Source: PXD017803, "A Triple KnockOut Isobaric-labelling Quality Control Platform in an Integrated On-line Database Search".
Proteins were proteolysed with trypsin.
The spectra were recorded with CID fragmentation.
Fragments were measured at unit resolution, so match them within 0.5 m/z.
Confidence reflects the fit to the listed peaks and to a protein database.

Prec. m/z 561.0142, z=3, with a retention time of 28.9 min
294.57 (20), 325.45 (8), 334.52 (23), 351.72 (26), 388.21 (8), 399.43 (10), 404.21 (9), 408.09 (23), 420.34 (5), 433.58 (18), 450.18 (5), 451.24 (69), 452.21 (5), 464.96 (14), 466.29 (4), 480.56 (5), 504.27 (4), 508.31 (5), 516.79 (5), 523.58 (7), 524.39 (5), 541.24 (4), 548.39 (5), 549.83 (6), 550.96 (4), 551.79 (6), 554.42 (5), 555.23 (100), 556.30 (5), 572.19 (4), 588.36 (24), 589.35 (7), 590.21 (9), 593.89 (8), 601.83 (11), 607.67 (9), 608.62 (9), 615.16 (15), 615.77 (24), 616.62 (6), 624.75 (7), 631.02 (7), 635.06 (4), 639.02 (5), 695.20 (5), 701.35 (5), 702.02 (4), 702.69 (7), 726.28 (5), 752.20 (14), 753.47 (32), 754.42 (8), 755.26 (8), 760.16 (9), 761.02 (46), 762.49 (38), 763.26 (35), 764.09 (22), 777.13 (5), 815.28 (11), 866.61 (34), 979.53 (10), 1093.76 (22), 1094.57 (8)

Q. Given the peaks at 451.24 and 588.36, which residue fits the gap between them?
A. Gap 137.12: histidine (H), residue mass 137.06.

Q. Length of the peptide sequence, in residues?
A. 9 residues in total.

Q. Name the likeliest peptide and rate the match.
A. [iTRAQ8plex]-VVSYILNHK[iTRAQ8plex] [confident, 99%]

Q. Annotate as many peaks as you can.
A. 451.24 (y1), 588.36 (y2), 294.57 (y2^2), 351.72 (y3^2), 815.28 (y4), 408.09 (y4^2), 464.96 (y5^2), 404.21 (b1), 753.47 (b4), 866.61 (b5), 433.58 (b5^2), 979.53 (b6), 1093.76 (b7), 615.77 (b8^2), 590.21 (b3 or y7^2), 555.23 (precursor-H2O^3), 452.21 (y1 13C), 589.35 (y2 13C), 754.42 (b4 13C), 1094.57 (b7 13C)

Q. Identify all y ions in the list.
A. y1, y2, y3, y4 and y5.

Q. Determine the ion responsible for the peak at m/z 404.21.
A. The peak at m/z 404.21 comes from b1, that is, the first residue (V), charge 1+.

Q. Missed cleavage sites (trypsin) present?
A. No missed cleavages.